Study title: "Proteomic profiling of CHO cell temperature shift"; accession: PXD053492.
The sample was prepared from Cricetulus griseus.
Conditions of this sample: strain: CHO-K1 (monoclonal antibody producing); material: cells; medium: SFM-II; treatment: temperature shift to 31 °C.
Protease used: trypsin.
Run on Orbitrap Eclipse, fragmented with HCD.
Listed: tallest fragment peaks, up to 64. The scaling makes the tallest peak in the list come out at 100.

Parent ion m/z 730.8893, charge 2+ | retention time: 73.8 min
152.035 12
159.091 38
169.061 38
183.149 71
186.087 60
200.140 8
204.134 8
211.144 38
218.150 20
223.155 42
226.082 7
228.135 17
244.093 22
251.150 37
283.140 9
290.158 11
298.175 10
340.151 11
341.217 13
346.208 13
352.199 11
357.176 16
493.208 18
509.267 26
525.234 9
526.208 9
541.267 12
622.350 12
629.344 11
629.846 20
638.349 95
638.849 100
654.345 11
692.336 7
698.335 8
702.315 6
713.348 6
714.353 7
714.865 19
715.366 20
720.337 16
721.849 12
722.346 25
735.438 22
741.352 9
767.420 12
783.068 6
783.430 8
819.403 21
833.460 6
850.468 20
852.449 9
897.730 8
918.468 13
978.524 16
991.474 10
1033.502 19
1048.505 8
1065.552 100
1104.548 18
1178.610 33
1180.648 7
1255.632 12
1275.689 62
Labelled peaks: 169.061 b2-NH3 | 186.087 b2 | 200.140 y2-H2O | 218.150 y2 | 283.140 b3 | 298.175 int. PLS | 346.208 y3 | 509.267 y4 | 622.350 y5 | 629.344 y11-H2O++ | 638.349 y11++ | 638.849 y11++ isotope | 654.345 int. PLSQDL | 735.438 y6 | 850.468 y7 | 978.524 y8 | 1065.552 y9 | 1275.689 y11
Ranked matches:
* GQPLSQDLLYQAK | 0.99
Modifications: none
Molecular formula: C65H105N17O21
Mass error: -2.1 ppm
Cleavages seen: 10 of 12
Precursor neutral mass: 1459.764 Da
Likely co-fragmented peptide: QDLADVVQVC[Carbamidomethyl]EGK, 2+, precursor 730.85. Ions: 204.134 y2 | 244.093 b2 | 357.176 b3 | 493.208 y4 | 720.337 y6 | 819.403 y7 | 918.468 y8 | 1033.502 y9